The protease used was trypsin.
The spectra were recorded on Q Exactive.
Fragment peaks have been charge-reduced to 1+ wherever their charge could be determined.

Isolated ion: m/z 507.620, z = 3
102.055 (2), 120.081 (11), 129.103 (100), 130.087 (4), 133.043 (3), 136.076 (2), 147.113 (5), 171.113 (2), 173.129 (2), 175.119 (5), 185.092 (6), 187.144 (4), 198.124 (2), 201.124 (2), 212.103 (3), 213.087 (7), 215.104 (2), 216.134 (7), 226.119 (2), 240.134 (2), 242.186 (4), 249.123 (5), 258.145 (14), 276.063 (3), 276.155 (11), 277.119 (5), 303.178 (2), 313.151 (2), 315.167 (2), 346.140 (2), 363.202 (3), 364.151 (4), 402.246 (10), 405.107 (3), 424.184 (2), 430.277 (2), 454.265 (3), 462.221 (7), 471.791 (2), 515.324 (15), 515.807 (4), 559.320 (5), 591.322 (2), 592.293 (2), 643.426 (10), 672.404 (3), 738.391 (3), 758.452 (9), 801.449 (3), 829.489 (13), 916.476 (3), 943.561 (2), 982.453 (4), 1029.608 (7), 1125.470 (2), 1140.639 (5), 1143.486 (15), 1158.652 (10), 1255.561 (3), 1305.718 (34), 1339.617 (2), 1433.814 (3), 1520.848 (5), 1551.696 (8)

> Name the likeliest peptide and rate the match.
SKFESLADKLVQR 0.99

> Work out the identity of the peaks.
ion	m/z
Imm-E	102.055
Imm-F	120.081
y1+	175.119
b2-H2O+	198.124
b2+	216.134
y2+	303.178
internal ADK	315.167
internal FES-H2O	346.140
b3+	363.202
internal FES	364.151
y3+	402.246
y8++	471.791
y5+	643.426
y6+	758.452
y7+	829.489
y9+	1029.608
y10-H2O+	1140.639
y10+	1158.652
y11+	1305.718
y12+	1433.814
p+	1520.848